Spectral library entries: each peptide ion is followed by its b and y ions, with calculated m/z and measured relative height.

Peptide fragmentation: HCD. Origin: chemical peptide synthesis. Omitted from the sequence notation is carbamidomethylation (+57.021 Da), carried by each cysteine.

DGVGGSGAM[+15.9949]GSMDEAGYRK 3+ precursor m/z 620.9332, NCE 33
mz:147.113 int:210 = y1
mz:173.056 int:220 = b2
mz:272.124 int:170 = b3
mz:303.214 int:60 = y2
mz:329.146 int:50 = b4
mz:523.299 int:230 = y4
mz:557.253 int:120 = y10++
mz:594.336 int:270 = y5
mz:630.771 int:200 = y11++
mz:666.290 int:220 = y12++
mz:694.800 int:180 = y13++
mz:723.378 int:300 = y6
mz:738.316 int:140 = y14++
mz:766.827 int:280 = y15++
mz:795.338 int:999 = y16++
mz:838.405 int:180 = y7
mz:969.446 int:230 = y8
mz:1056.478 int:180 = y9
mz:1113.499 int:500 = y10
mz:1260.535 int:140 = y11

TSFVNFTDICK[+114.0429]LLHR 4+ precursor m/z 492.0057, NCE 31
mz:175.119 int:220 = y1
mz:189.087 int:230 = b2
mz:312.178 int:370 = y2
mz:336.155 int:130 = b3
mz:390.746 int:50 = y5++
mz:423.896 int:50 = y9+++
mz:425.262 int:280 = y3
mz:435.224 int:110 = b4
mz:470.761 int:430 = y6++
mz:527.303 int:340 = y7++
mz:538.346 int:230 = y4
mz:549.267 int:170 = b5
mz:584.816 int:999 = y8++
mz:635.340 int:669 = y9++
mz:696.335 int:80 = b6
mz:708.874 int:290 = y10++
mz:765.896 int:310 = y11++
mz:780.484 int:170 = y5
mz:815.430 int:110 = y12++
mz:940.515 int:210 = y6
mz:1053.599 int:50 = y7
mz:1168.625 int:40 = y8
mz:1269.673 int:30 = y9

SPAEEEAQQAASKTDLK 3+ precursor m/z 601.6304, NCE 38
mz:147.113 int:749 = y1
mz:185.092 int:739 = b2
mz:256.129 int:490 = b3
mz:260.197 int:999 = y2
mz:346.203 int:30 = y6++
mz:375.224 int:170 = y3
mz:381.721 int:50 = y7++
mz:385.172 int:250 = b4
mz:417.240 int:20 = y8++
mz:476.271 int:390 = y4
mz:514.214 int:200 = b5
mz:545.299 int:140 = y10++
mz:580.817 int:50 = y11++
mz:604.366 int:210 = y5
mz:643.257 int:380 = b6
mz:645.338 int:30 = y12++
mz:691.398 int:450 = y6
mz:709.860 int:40 = y13++
mz:714.294 int:260 = b7
mz:762.436 int:609 = y7
mz:772.347 int:20 = b15++
mz:774.381 int:20 = y14++
mz:809.900 int:30 = y15++
mz:833.473 int:589 = y8
mz:842.353 int:110 = b8
mz:961.531 int:190 = y9
mz:970.411 int:20 = b9
mz:1089.590 int:60 = y10
mz:1160.627 int:70 = y11
mz:1289.670 int:30 = y12

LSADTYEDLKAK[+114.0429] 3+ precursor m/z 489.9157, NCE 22
mz:131.081 int:20 = y1++
mz:201.123 int:679 = b2
mz:261.156 int:150 = y1
mz:272.160 int:20 = b3
mz:287.190 int:110 = y4++
mz:332.193 int:210 = y2
mz:344.703 int:70 = y5++
mz:387.187 int:110 = b4
mz:409.224 int:50 = y6++
mz:460.288 int:310 = y3
mz:488.235 int:180 = b5
mz:490.756 int:180 = y7++
mz:541.280 int:200 = y8++
mz:568.777 int:10 = b10++
mz:573.372 int:230 = y4
mz:598.793 int:250 = y9++
mz:604.296 int:20 = b11++
mz:634.312 int:699 = y10++
mz:651.298 int:140 = b6
mz:677.828 int:999 = y11++
mz:688.399 int:470 = y5
mz:780.341 int:30 = b7
mz:817.441 int:350 = y6
mz:895.368 int:90 = b8
mz:980.505 int:110 = y7
mz:1008.452 int:20 = b9
mz:1081.552 int:30 = y8
mz:1196.579 int:10 = y9

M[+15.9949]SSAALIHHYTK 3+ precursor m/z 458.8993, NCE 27
mz:147.113 int:210 = y1
mz:235.075 int:250 = b2
mz:248.160 int:150 = y2
mz:274.645 int:90 = y4++
mz:322.107 int:20 = b3
mz:343.174 int:300 = y5++
mz:393.144 int:10 = b4
mz:399.716 int:340 = y6++
mz:411.224 int:180 = y3
mz:414.208 int:20 = b8++
mz:456.259 int:490 = y7++
mz:464.181 int:40 = b5
mz:491.777 int:999 = y8++
mz:527.296 int:719 = y9++
mz:548.283 int:380 = y4
mz:564.269 int:20 = b10++
mz:570.812 int:809 = y10++
mz:577.265 int:40 = b6
mz:614.328 int:509 = y11++
mz:685.342 int:390 = y5
mz:690.349 int:40 = b7
mz:798.426 int:190 = y6
mz:827.408 int:20 = b8
mz:911.510 int:80 = y7
mz:982.547 int:50 = y8
mz:1053.584 int:10 = y9

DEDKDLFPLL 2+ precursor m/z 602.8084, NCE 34
mz:132.102 int:190 = y1
mz:245.077 int:100 = b2
mz:245.186 int:190 = y2
mz:342.239 int:569 = y3
mz:360.104 int:50 = b3
mz:432.193 int:30 = b7++
mz:480.719 int:50 = b8++
mz:488.199 int:70 = b4
mz:489.307 int:60 = y4
mz:603.226 int:290 = b5
mz:716.310 int:380 = b6
mz:863.378 int:999 = b7
mz:960.431 int:20 = b8
mz:1073.515 int:50 = b9

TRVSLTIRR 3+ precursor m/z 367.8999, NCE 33
mz:175.119 int:948 = y1
mz:222.632 int:51 = b4++
mz:222.656 int:85 = y3++
mz:258.156 int:169 = b2
mz:273.180 int:68 = y4++
mz:329.722 int:85 = y5++
mz:331.220 int:68 = y2
mz:357.224 int:152 = b3
mz:373.238 int:440 = y6++
mz:422.772 int:999 = y7++
mz:444.257 int:813 = b4
mz:464.290 int:135 = b8++
mz:545.352 int:119 = y4
mz:557.341 int:390 = b5
mz:658.388 int:169 = b6
mz:745.468 int:68 = y6
mz:771.472 int:34 = b7

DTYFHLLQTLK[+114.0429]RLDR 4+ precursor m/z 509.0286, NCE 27
mz:175.119 int:50 = y1
mz:217.082 int:120 = b2
mz:401.238 int:10 = y5++
mz:457.780 int:20 = y6++
mz:502.967 int:310 = y11+++
mz:508.304 int:200 = y7++
mz:551.990 int:340 = y12+++
mz:572.333 int:190 = y8++
mz:606.344 int:999 = y13+++
mz:628.875 int:150 = y9++
mz:640.027 int:70 = y14+++
mz:664.273 int:10 = b5
mz:685.417 int:190 = y10++
mz:753.947 int:140 = y11++
mz:777.357 int:20 = b6
mz:827.481 int:10 = y12++